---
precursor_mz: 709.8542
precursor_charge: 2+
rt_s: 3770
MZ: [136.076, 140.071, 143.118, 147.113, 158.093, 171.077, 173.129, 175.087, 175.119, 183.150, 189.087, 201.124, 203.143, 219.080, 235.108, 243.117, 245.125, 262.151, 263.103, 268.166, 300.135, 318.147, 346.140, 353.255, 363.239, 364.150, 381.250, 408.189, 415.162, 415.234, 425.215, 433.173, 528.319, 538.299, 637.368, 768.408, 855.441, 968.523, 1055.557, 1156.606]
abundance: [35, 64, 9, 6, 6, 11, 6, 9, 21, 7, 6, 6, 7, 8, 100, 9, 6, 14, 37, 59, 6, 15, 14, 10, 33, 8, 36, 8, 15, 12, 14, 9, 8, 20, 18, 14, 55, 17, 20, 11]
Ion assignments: y1 +R (175.119); y2 +S (262.151); y3 +Y (425.215); y4 +L (538.299); y5 +V (637.368); y6 +M (768.408); y7 +S (855.441); y8 +L (968.523); y9 +S (1055.557); y10 +T (1156.606); b2 +DF (263.103); b3 +T (364.150); y1-NH3 (158.093); y2-NH3 (245.125); y3-NH3 (408.189); b3-H2O (346.140); b4-H2O (433.173); a2 (235.108); internal-TS-H2O (171.077); internal-SL-CO (173.129); internal-TS (189.087); internal-SL (201.124); internal-SM (219.080); internal-SMV (318.147); imm Y (136.076)
Likeliest peptide: DFTSLSMVLYSR
Probability: 99%
Elemental formula: C63H99N15O20S; Share of listed intensity explained: 62%; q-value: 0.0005; Observed mass: 1417.694 Da; Termini: one end was not made by the enzyme

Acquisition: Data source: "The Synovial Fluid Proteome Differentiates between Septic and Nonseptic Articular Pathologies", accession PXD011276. The material is from Equus caballus. Recorded for this sample: material: synovial fluid; health: healthy; collection: post mortem, abattoir; extract: ProteoMiner low-abundance protein enrichment, on-bead tryptic digest. enzyme=trypsin. The measurements were made on Q Exactive.